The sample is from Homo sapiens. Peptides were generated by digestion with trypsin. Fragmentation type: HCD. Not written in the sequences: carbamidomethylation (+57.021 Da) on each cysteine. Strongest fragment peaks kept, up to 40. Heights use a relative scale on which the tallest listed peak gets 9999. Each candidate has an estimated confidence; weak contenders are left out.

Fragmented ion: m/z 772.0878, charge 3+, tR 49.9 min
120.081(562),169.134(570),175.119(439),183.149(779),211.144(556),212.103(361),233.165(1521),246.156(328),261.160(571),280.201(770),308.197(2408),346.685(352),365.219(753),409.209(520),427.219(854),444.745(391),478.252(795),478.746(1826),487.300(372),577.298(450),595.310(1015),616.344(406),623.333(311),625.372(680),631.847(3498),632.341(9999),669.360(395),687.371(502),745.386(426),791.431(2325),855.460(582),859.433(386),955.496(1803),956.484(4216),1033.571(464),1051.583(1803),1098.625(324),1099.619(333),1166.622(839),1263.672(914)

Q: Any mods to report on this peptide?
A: Yes, it carries deamidation on Q17.

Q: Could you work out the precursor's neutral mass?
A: Evaluating 3 × (m/z − 1.00728) gives 2313.242 Da.

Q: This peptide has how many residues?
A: Number of residues: 21.

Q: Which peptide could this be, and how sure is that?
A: FIPLSEPAPVPPIPNEQ(+0.98)QLAR [95%]

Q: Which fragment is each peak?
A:
| m/z | ion |
|---|---|
| 120.081 | imm F |
| 175.119 | y1 |
| 183.149 | internal IP-CO |
| 211.144 | internal IP |
| 212.103 | internal PN |
| 233.165 | a2 |
| 246.156 | y2 |
| 261.160 | b2 |
| 308.197 | internal PPI |
| 365.219 | internal PAPV |
| 427.219 | internal PLSE |
| 478.746 | y8 2+ |
| 487.300 | y4 |
| 595.310 | internal PLSEPA |
| 616.344 | y5 |
| 623.333 | y11-H2O 2+ |
| 632.341 | y11 2+ |
| 669.360 | b6-H2O |
| 687.371 | b6 |
| 745.386 | y6 |
| 855.460 | b8 |
| 859.433 | y7 |
| 956.484 | y8 |
| 1033.571 | b10-H2O |
| 1051.583 | b10 |
| 1166.622 | y10 |
| 1263.672 | y11 |

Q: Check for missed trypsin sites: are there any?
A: None present.

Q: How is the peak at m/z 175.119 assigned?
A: It is y1 at m/z 175.119: the last residue (R), charge 1+.

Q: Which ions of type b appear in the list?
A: b2, b6, b8 and b10.